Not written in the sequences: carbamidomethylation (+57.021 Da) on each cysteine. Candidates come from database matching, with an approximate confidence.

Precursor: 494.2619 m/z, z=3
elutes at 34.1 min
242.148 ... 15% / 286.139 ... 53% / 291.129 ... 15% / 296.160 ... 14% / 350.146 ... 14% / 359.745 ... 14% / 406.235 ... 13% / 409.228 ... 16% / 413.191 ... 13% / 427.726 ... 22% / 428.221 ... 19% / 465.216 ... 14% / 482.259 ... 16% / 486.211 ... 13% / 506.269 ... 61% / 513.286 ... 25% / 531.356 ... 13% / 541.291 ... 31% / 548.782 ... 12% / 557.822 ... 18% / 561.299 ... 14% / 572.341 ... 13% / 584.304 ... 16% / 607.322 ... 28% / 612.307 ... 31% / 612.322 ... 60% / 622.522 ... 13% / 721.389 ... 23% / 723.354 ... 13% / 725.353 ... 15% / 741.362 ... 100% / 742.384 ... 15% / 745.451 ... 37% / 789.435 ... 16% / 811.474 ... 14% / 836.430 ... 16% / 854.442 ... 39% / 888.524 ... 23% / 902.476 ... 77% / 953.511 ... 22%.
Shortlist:
1) ELVDAVLEAQHTR [very likely]
Modified residues: none
Formula: C63H105N19O22
Calculated monoisotopic mass: 1479.7682 Da
Precursor error: -2.9 ppm
Intensity explained: 36%
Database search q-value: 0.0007
Species: Caulobacter vibrioides
Observed mass: 1479.764 Da
Stretches of unproven order: E1-A5, Q10-R13
What each peak is:
internal VDA	286.139
y7²⁺	427.726
y4	541.291
y5	612.322
y6-H2O	723.354
y6	741.362
y7-H2O	836.430
y7	854.442
y8	953.511

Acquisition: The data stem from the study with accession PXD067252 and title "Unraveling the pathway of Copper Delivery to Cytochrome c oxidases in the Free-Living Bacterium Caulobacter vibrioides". The sample comes from Caulobacter vibrioides NA1000. Experimental condition: strain: NA1000; material: whole cells. Protein digestion was performed with trypsin. Acquisition instrument: timsTOF Pro.